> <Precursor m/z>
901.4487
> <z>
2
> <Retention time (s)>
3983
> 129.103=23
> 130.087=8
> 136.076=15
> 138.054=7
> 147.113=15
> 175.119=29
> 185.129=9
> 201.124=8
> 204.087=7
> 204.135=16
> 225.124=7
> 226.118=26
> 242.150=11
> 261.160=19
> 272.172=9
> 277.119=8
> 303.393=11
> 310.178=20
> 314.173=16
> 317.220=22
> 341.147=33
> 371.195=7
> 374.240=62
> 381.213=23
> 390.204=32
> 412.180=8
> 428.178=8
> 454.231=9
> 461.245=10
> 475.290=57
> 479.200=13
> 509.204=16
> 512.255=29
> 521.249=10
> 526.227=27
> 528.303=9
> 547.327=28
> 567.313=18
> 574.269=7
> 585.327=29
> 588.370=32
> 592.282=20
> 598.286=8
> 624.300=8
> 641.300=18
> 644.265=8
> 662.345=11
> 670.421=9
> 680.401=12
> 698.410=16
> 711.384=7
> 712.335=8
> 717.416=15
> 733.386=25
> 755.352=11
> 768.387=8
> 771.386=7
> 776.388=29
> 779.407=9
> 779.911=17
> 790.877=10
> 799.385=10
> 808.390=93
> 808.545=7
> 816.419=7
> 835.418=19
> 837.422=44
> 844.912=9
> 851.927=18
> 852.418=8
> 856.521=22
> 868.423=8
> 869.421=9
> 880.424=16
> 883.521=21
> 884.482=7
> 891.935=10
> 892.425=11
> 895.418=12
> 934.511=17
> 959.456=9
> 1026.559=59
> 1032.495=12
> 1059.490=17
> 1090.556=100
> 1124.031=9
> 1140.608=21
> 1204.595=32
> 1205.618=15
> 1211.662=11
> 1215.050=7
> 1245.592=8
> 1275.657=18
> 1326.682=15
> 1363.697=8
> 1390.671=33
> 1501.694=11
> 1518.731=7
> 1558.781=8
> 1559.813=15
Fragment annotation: 175.119: y1 +R, 547.327: y5, 662.345: y6 +N[Deamidated], 733.386: y7 +A, 880.424: y8 +M[Oxidation], 1090.556: y10 +PL, 1204.595: y11 +N, 1275.657: y12 +A, 1390.671: y13 +D, 1518.731: y14 +Q, 808.390: y15^2 +P, 851.927: y16^2 +S, 598.286: b6, 712.335: b7 +N, 1026.559: y10-64, 1140.608: y11-64, 1501.694: y14-17, 799.385: y15-18^2, 892.425: p-18^2, 341.147: int PQD, 428.178: int SPQD, 526.227: int PQDAN
ID: VSPQDANPLM[Oxidation]AN[Deamidated]GTLTR (prob. 0.98)
PTMs: oxidation on M10 and deamidation on N12; Chemical formula: C74H124N22O28S; Theoretical neutral mass: 1800.8676 Da; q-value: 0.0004; Protein: Catenin delta-1 (CTNND1, O60716); Neutral mass: 1800.883 Da

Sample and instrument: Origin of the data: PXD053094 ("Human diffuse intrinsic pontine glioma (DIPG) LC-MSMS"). organism=Homo sapiens. Recorded for this sample: material: anti-Flag immunoprecipitate from whole-cell lysate; extract: Flag affinity pull-down, SDS-PAGE gel bands. Proteins were subjected to digestion with trypsin. Spectra from Q Exactive HF, fragmentation method HCD.